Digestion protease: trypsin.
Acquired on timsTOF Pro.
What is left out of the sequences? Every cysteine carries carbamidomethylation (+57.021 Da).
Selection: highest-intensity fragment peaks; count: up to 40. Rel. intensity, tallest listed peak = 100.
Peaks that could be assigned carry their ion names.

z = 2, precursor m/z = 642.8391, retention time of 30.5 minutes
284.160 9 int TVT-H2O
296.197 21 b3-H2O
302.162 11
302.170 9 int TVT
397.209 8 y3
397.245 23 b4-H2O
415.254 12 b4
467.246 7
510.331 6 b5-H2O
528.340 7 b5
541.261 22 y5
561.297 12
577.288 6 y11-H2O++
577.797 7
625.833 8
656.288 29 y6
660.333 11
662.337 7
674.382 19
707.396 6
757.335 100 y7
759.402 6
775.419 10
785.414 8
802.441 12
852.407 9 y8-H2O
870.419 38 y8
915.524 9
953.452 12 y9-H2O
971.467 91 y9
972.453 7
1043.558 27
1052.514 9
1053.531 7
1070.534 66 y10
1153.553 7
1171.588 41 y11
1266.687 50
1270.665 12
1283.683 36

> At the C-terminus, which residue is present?
Lysine, written K.

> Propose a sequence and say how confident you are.
  ITVTLTDGSSYK	confident, 99%

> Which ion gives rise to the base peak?
The peak at m/z 757.335 belongs to y7, i.e. the last 7 residues (TDGSSYK), charge 1+.

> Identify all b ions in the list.
b4 and b5.